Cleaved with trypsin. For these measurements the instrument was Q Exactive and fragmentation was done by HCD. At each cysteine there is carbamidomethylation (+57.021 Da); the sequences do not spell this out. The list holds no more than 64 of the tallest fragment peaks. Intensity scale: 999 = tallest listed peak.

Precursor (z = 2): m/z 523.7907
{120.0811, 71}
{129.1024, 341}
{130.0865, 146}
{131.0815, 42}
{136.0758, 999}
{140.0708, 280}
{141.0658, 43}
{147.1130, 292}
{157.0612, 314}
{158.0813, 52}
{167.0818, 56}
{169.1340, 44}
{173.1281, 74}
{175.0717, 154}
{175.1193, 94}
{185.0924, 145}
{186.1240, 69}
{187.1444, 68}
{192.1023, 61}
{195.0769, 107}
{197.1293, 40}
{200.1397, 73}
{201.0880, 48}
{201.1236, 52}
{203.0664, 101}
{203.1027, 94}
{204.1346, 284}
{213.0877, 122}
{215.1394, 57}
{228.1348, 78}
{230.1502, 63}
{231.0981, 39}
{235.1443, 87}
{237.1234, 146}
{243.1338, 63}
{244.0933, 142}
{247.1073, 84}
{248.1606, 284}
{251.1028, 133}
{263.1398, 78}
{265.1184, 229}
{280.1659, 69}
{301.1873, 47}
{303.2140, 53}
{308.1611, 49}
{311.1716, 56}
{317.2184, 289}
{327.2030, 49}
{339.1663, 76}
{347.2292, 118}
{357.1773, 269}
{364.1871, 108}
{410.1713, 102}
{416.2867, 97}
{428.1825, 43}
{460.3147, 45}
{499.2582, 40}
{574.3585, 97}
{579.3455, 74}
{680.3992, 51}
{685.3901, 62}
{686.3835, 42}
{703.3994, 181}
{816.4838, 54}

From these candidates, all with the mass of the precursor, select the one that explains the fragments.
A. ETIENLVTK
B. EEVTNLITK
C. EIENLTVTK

A - ETIENLVTK.

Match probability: 99%
Labelled peaks:
129.1024,y1-H2O
130.0865,y1-NH3
147.1130,y1
203.1027,a2
213.0877,b2-H2O
230.1502,y2-H2O
231.0981,b2
248.1606,y2
327.2030,int NLV
339.1663,int IEN-H2O
347.2292,y3
357.1773,int IEN
460.3147,y4
574.3585,y5
685.3901,y6-H2O
703.3994,y6
816.4838,y7